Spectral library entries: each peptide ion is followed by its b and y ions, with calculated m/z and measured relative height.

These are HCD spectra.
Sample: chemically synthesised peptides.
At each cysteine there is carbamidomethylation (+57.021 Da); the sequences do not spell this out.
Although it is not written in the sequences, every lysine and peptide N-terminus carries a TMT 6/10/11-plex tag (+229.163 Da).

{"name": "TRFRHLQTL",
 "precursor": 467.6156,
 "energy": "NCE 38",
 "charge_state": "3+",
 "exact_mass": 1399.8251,
 "peakList": [[132.1019,88,"y1"],[233.1496,88,"y2"],[244.1631,38,"b2(2+)"],[331.2179,8,"b1"],[361.2082,17,"y3"],[384.2298,8,"y6(2+)"],[395.7479,62,"b4(2+)"],[464.2773,54,"b5(2+)"],[520.8194,100,"b6(2+)"],[584.8487,67,"b7(2+)"],[611.3511,12,"y5"],[635.3725,17,"b8(2+)"],[790.4885,8,"b4"],[914.5207,12,"y7"]]}

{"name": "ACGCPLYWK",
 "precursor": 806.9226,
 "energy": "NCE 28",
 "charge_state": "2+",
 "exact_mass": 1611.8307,
 "peakList": [[301.2073,59,"b1"],[376.2757,100,"y1"],[461.2380,35,"b2"],[518.2595,17,"b3"],[562.3550,80,"y2"],[678.2901,93,"b4"],[725.4184,50,"y3"],[838.5024,17,"y4"],[888.4269,47,"b6"],[935.5552,100,"y5"],[1051.4902,56,"b7"],[1095.5858,11,"y6"],[1152.6073,15,"y7"],[1237.5696,23,"b8"],[1312.6379,18,"y8"]]}

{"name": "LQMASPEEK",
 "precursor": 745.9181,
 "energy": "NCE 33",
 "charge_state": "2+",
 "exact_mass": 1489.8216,
 "peakList": [[343.2543,55,"b1"],[376.2757,49,"y1"],[471.3128,53,"b2"],[505.3183,33,"y2"],[602.3533,52,"b3"],[673.3904,61,"b4"],[731.4137,100,"y4"],[760.4225,65,"b5"],[818.4457,46,"y5"],[889.4828,48,"y6"],[986.5178,10,"b7"],[1020.5233,43,"y7"],[1115.5604,11,"b8"],[1148.5819,43,"y8"]]}

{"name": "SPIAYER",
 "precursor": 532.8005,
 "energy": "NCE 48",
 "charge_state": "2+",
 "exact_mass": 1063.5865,
 "peakList": [[175.1190,100,"y1"],[304.1616,8,"y2"],[317.2022,45,"b1"],[414.2550,4,"b2"],[467.2249,4,"y3"],[527.3391,26,"b3"],[538.2620,7,"y4"],[598.3762,24,"b4"],[651.3461,3,"y5"],[748.3988,9,"y6"],[761.4395,2,"b5"]]}